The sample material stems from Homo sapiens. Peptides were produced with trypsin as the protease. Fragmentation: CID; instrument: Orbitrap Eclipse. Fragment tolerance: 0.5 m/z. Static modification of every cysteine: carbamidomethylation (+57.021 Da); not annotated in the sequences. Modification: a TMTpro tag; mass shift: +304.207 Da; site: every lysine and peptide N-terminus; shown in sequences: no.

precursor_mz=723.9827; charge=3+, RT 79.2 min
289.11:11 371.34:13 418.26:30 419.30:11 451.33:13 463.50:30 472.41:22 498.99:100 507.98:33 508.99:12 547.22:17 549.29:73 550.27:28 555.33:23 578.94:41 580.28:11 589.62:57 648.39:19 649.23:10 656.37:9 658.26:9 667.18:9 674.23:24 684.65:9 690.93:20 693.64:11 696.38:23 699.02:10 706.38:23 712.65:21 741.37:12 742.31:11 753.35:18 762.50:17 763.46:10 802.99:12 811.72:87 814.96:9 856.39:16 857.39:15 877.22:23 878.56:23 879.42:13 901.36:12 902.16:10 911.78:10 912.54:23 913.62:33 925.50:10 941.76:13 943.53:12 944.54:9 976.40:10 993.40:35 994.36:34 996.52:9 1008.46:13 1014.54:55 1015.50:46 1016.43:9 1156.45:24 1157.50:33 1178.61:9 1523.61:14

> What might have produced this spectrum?
SYWDSAYDDDVMENR (prob. 99%)

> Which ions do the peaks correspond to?
mz,ion
289.11,y2
418.26,y3
419.30,y3 isotope
507.98,b6 2+
549.29,y4
550.27,y4 isotope
555.33,b2
578.94,y9 2+
580.28,b7-H2O 2+
589.62,b7 2+
648.39,y5
649.23,y5 isotope
658.26,y11 2+
706.38,y12-H2O 2+
741.37,b3
811.72,b11 2+
856.39,b4
877.22,b12 2+
925.50,b5-H2O
941.76,b13 2+
943.53,b5
944.54,b5 isotope
976.40,y8-NH3
993.40,y8
996.52,b6-H2O
1014.54,b6
1156.45,y9

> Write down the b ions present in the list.
b2, b3, b4, b5, b6, b7, b11, b12 and b13.